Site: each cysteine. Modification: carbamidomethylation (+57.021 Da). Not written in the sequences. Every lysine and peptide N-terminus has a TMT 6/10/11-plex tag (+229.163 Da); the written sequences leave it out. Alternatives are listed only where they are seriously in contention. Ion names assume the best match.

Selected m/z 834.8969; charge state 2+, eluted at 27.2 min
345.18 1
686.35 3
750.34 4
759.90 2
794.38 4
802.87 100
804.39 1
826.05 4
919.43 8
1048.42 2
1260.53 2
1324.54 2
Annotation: 345.18 is y(3) +GIR, 750.34 is y(6) +EM(+15.99)E, 804.39 is b(5), 919.43 is b(6) +D, 1048.42 is b(7) +E, 1324.54 is b(9) +M(+15.99)E, 826.05 is prec-H2O++
Candidates, best first: {"ANQNFDEM(+15.99)EGIR": "90%"}
Monoisotopic mass: 1667.7776 Da
Bonds covered: 4 of 11
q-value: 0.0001
Protein match: Kinase D-interacting substrate of 220 kDa (KIDINS220, Q9ULH0)
Protein positions: 1695-1706

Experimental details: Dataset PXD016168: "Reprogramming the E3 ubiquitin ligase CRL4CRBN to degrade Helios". Source organism: Homo sapiens. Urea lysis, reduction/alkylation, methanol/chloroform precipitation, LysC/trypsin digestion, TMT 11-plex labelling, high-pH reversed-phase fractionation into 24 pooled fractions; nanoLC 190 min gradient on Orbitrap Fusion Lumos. Conditions of this sample: run type: fraction series; strain: Jurkat; material: cells; health: T-cell acute lymphoblastic leukemia cell line; time: 4 hours; tmt channels: vehicle (DMSO) x3, ALV1 1 µM, ALV2 1 µM; fraction: 6. Enzyme used for proteolysis: trypsin. Run on Orbitrap Fusion Lumos, fragmented with CID. Fragments were measured at unit resolution, so match them within 0.5 m/z.